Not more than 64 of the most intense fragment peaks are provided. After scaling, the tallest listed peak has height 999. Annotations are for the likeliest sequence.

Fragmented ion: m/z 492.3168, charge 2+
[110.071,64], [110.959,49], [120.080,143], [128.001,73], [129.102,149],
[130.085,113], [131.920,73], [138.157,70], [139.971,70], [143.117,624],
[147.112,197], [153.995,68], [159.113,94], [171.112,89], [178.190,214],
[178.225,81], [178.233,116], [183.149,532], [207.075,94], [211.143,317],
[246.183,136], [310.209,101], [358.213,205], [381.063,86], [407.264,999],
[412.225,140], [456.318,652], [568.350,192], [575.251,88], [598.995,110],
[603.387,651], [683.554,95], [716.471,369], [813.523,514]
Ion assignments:
immonium F: 120.080
y1-H2O: 129.102
y1-NH3: 130.085
a2: 143.117
y1: 147.112
b2: 171.112
internal LP-CO: 183.149
internal LP: 211.143
y2: 246.183
internal PLF: 358.213
y7^2: 407.264
y4: 456.318
internal PLFPL: 568.350
y5: 603.387
y6: 716.471
y7: 813.523
Match: GLPLFPLVK (firm)
Modified residues: none | Precursor error: -2.5 ppm | Share of listed intensity explained: 78% | Cleavages seen: 6 of 8 | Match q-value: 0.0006 | Source protein: Insulin-degrading enzyme (IDE, P14735) | Protein positions: 1001-1009

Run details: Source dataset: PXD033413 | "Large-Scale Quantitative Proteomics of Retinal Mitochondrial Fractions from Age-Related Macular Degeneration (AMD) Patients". Sample source (organism): Homo sapiens. Experimental condition: material: retinal pigment epithelium, organelle-enriched fraction; clinical group: no AMD (Minnesota Grading System stage 1). For digestion, trypsin was used. Acquisition instrument: Orbitrap Fusion Lumos.